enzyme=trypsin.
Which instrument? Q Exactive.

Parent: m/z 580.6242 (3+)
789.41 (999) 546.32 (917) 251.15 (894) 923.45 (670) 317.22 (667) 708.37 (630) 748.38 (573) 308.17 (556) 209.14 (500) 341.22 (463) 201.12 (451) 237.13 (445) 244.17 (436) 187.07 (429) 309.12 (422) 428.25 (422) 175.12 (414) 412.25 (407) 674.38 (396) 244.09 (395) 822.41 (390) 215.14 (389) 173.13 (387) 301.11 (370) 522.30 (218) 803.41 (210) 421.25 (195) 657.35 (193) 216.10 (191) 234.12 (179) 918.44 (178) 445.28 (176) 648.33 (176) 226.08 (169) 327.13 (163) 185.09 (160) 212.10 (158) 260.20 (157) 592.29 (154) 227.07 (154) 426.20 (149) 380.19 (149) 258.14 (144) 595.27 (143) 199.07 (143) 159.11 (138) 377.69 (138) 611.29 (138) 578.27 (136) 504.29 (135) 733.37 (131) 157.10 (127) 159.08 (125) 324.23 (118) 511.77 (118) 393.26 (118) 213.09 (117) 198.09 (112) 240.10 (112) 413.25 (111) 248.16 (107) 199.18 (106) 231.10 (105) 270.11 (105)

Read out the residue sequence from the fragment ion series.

The precursor at m/z 580.6242, charge 3+, has a neutral mass of 1738.851 Da.

y series read C-terminus first; origin at water plus a proton (19.018):
y2 260.20: +241.18 = a gap that fits K + L/I (order open)
y3 317.22: +57.02 = G
y4 445.28: +128.06 = Q
y5 546.32: +101.04 = T
y6 674.38: +128.06 = Q
y7 789.41: +115.03 = D
y8 918.44: +129.03 = E
Going from the last y ion to the whole peptide (MH+): 821.42 = residues not identified by this step

b series, read from the N-terminus, beginning at a proton (1.007):
b2 251.15: +250.14 = a gap that fits H + L/I (order open)
b3 308.17: +57.02 = G
b4 421.25: +113.08 = L/I
b5 522.30: +101.05 = T
b ion 708.37: +186.07 = a gap that fits W, or A + D, or E + G (order open)
b ion 822.41: +114.04 = N

Partial sequence: <gap 250.14>GLT<gap 186.07>NEDQTQG<gap 241.18>. Leu and Ile weigh the same, so both are written L.

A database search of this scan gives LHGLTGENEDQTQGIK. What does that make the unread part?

LH weighs 250.143, for the gap of 250.14.
GE weighs 186.064, for the gap of 186.07.
IK weighs 241.179, for the gap of 241.18.
Calculated mass 1738.849 Da; observed 1738.851 Da.

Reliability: 0.99
Peak identities: y3++ = 159.11, b2 = 251.15, y2 = 260.20, int GEN = 301.11, b3 = 308.17, y3 = 317.22, a4 = 393.26, b4 = 421.25, y4-NH3 = 428.25, y4 = 445.28, b5-H2O = 504.29, b5 = 522.30, y5 = 546.32, y6-NH3 = 657.35, y6 = 674.38, b7 = 708.37, y7 = 789.41, b8 = 822.41, y8 = 918.44